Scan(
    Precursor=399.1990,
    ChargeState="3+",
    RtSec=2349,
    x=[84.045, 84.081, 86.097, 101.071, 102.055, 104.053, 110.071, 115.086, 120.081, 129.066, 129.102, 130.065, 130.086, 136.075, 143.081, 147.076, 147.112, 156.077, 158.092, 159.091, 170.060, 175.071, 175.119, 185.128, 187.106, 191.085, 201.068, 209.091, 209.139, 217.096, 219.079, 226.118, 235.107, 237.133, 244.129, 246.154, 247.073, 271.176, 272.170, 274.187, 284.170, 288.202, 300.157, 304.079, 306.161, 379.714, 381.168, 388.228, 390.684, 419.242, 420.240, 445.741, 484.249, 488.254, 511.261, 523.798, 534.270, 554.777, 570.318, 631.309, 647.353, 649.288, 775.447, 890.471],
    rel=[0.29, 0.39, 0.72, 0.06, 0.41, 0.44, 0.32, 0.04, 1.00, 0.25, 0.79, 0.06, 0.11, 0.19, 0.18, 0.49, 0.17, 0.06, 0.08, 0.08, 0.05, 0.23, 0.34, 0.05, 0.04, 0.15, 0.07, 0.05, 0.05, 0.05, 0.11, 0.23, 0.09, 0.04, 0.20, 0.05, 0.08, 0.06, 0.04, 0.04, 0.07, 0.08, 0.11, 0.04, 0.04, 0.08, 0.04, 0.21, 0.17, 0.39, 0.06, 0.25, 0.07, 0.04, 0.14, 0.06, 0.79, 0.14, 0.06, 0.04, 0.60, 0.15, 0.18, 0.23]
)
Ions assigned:
y1 +R	175.119
y2 +L	288.202
y3 +M	419.242
y4 +D	534.270
y5 +I	647.353
y6 +K	775.447
y6++	388.228
y7 +D	890.471
y7++	445.741
y8++ +M	511.261
y9++ +S	554.777
b2 +SS	175.071
y1-NH3	158.092
y2-NH3	271.176
y6-NH3++	379.714
a2	147.076
internal SM-CO	191.085
internal SM-H2O	201.068
internal SM	219.079
internal DK	244.129
internal MD	247.073
internal MDKI	488.254
Imm-K-NH3	84.081
Imm-L/I	86.097
Imm-M	104.053
Potential peptides: {"SSMDKIDMLR": "secure, 99%"}
PTMs: none
Error: +1.2 ppm
Cleavages seen: 9 of 9
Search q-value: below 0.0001
Measured neutral mass: 1194.575 Da
Order taken from the database: none

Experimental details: The sample analysed here came from Maribacter sp. MAR_2009_72. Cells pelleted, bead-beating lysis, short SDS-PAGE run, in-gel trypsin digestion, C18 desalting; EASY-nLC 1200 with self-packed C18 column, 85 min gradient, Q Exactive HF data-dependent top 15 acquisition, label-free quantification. The sample: strain: MAR_2009_72 (DSM 29384); material: cells; medium: HaHa_100V with 0.3 g/L casamino acids; treatment: galactose; dose: 2 g/L; time: harvest at OD600 0.25. The digest was prepared with trypsin. These are HCD spectra acquired on Q Exactive HF.